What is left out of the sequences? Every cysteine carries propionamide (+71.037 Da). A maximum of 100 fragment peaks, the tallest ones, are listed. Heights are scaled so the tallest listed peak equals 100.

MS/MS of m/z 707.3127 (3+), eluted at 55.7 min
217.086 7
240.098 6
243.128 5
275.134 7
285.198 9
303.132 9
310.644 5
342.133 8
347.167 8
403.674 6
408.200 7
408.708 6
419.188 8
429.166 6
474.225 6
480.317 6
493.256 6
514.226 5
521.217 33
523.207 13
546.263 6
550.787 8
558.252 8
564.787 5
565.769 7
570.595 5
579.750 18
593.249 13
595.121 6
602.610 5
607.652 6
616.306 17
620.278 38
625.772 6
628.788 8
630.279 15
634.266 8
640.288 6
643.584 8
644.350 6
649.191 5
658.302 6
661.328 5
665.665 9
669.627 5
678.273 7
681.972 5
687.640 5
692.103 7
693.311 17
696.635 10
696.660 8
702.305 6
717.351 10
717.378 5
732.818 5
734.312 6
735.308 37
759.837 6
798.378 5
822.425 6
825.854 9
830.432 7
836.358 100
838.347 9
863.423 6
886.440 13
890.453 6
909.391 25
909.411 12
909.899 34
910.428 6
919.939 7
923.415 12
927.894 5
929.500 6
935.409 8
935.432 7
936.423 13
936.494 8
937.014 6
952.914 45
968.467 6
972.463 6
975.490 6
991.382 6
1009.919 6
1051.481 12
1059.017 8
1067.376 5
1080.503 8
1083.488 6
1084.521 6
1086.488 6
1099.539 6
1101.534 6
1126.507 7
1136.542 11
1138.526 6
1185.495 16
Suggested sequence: TNSPAWHDEFVTDVCN[Deamidated]GR, very likely
Modifications: deamidation on N16
Molecular formula: C90H130N26O32S
Monoisotopic mass: 2118.9065 Da
Precursor mass error: +4.6 ppm
Share of listed intensity explained: 37%
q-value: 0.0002
Measured neutral mass: 2118.916 Da
Residues the ladder does not order: P4-D8, E9-F10, N16-R18
Ions assigned: a3 275.13 | b3 303.13 | y5++ 310.64 | y3 347.17 | y4 521.22 | b10++ 593.25 | y5 620.28 | b11-NH3++ 634.27 | b12++ 693.31 | y6 735.31 | y7 836.36 | b8 909.39 | y8 935.43 | y16++ 952.91 | y17++ 1009.92 | b10 1185.50

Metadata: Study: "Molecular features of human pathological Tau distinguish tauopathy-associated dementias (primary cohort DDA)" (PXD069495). Biological source: Homo sapiens. Sample conditions: material: cerebral cortex; clinical group: chronic traumatic encephalopathy; extract: sarkosyl-insoluble fraction. Digestion: trypsin. For these measurements the instrument was timsTOF Pro.